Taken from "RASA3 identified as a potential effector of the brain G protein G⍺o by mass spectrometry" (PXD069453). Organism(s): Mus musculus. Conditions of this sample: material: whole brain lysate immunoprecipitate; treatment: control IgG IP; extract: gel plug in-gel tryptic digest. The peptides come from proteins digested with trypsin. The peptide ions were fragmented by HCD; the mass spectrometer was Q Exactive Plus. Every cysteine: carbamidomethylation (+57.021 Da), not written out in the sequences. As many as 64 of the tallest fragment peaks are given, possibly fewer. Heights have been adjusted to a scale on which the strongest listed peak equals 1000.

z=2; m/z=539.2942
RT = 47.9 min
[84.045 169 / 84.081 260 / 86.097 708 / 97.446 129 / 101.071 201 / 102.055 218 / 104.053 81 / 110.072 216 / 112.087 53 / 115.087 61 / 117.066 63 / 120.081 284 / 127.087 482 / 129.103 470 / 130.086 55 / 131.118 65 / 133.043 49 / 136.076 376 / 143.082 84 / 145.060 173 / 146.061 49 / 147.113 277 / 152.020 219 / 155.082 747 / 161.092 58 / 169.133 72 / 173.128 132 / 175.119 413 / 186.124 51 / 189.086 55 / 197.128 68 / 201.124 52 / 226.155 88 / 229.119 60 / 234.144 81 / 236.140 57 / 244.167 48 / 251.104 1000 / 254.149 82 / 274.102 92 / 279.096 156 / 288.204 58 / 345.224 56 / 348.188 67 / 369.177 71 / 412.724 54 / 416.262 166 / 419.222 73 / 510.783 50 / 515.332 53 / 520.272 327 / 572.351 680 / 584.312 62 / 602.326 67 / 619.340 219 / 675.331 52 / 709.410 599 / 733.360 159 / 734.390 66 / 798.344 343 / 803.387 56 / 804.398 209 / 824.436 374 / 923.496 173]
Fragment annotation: 175.119 y1 +R; 288.204 y2 +I; 416.262 y3 +Q; 515.332 y4 +V; 572.351 y5 +G; 709.410 y6 +H; 824.436 y7 +D; 412.724 y7 2+; 510.783 y9 2+ +PV; 155.082 b2 +GP; 254.149 b3 +V; 369.177 b4 +D; 236.140 b3-H2O; 127.087 a2; 226.155 a3; 169.133 int PV-CO; 197.128 int PV; 84.045 imm Q-NH3; 86.097 imm L/I; 101.071 imm Q; 110.072 imm H; 112.087 imm R-NH3
Peptide matches:
  GPVDHGVQIR | 0.99
Formula: C46H76N16O14
Share of listed intensity explained: 45%
Bonds covered: 9 of 9
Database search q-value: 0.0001
Protein match: Cingulin (Cgn, P59242)
Location: 6-15
Taxon: Mus musculus
Precursor neutral mass: 1076.574 Da
Stretches of unproven order: none